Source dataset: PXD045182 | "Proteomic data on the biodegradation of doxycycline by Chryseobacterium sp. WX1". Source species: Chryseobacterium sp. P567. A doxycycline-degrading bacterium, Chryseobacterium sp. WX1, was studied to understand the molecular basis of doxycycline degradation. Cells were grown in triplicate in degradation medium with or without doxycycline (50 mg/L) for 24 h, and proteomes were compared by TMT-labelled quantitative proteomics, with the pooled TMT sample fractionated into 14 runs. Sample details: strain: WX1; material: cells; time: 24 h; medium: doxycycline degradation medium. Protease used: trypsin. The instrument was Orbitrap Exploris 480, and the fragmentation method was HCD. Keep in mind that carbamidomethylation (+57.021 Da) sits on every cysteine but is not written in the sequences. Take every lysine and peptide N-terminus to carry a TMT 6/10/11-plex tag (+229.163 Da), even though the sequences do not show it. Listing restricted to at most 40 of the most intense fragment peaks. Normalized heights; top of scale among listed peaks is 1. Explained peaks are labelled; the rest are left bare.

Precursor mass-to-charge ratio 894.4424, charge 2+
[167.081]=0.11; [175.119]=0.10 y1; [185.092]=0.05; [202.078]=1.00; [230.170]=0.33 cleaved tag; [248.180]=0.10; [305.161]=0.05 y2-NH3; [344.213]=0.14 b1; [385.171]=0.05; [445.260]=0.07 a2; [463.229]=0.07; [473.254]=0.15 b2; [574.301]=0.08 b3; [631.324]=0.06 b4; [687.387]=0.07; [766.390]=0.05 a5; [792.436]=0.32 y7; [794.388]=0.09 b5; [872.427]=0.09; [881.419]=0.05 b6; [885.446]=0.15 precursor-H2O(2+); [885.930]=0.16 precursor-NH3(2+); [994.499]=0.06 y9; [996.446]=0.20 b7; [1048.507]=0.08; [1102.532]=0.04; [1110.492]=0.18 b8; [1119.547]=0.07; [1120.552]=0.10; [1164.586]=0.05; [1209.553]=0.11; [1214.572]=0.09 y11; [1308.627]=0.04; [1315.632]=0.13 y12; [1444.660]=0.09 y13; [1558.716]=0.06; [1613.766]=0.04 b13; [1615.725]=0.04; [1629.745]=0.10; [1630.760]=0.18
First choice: NETGYSDNIVSGFR, 99%
Modifications: only the fixed ones; Elemental formula: C74[13C]4H119N20[15N]O27; Calculated mass: 1786.8689 Da; Precursor mass error: +0.8 ppm; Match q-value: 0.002; Protein: SusC/RagA family TonB-linked outer membrane protein (AOB46_06790, A0A0N0IX52); Measured neutral mass: 1786.870 Da